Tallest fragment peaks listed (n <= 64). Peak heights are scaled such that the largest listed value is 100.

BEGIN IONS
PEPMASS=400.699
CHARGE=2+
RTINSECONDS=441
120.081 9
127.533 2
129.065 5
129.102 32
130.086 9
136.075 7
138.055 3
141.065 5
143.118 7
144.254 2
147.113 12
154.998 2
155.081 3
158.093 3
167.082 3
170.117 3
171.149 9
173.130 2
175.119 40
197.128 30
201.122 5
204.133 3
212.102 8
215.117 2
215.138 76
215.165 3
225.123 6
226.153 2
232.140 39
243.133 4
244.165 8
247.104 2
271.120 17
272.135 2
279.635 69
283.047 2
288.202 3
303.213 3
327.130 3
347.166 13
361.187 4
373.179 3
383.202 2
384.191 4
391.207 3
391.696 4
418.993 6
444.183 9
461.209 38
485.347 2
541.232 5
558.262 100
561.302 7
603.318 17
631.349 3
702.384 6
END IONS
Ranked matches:
  ELPNDGR | very strong
Modified residues: none
Calculated mass: 799.3824 Da
Explained intensity: 65%
Precursor neutral mass: 799.383 Da
Order taken from the database: E1-L2
Peak assignments: y5 (558.262) | a2 (215.138) | y5++ (279.635) | y1 (175.119) | y2 (232.140) | y4 (461.209) | y5-NH3++ (271.120) | y3 (347.166) | y4-NH3 (444.183) | internal PN (212.102) | b2-H2O (225.123) | y5-NH3 (541.232) | b2 (243.133) | p-H2O++ (391.696) | internal PND (327.130) | y1-NH3 (158.093)

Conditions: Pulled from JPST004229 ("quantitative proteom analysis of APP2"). The material is from Arabidopsis thaliana. For digestion, trypsin was used. How were the spectra acquired? On Orbitrap Exploris 480, using HCD.